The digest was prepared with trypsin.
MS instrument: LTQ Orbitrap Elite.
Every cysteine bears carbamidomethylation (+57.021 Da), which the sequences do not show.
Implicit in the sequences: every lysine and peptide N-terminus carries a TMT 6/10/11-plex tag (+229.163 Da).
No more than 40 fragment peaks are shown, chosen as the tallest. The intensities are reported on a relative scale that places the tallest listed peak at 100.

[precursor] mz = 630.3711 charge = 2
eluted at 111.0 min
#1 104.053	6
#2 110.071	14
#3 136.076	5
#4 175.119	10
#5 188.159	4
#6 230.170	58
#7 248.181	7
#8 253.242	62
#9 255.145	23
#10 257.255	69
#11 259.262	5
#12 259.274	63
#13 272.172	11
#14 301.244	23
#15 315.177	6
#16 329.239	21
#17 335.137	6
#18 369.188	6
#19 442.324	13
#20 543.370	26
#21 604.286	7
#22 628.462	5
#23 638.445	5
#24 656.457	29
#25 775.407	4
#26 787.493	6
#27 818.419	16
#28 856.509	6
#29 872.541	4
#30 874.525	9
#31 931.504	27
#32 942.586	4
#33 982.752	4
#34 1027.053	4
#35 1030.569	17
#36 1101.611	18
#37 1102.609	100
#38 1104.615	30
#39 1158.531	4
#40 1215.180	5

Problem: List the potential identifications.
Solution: VITIMSNPR, 0.99

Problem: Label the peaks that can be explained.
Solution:
mz,ion
104.05,imm(M)
175.12,y_1
230.17,cleaved tag
255.15,y_2-NH3
272.17,y_2
301.24,a_1
329.24,b_1
369.19,y_3-NH3
442.32,b_2
543.37,b_3
604.29,y_5
628.46,a_4
638.45,b_4-H2O
656.46,b_4
787.49,b_5
818.42,y_7
856.51,b_6-H2O
874.53,b_6
931.50,y_8

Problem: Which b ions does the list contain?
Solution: b1, b2, b3, b4, b5 and b6.

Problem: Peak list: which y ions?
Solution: y1, y2, y5, y7 and y8.

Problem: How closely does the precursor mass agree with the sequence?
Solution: With a calculated m/z of 630.3708, the error comes to +0.5 ppm.

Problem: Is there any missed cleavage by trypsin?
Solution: No missed cleavages.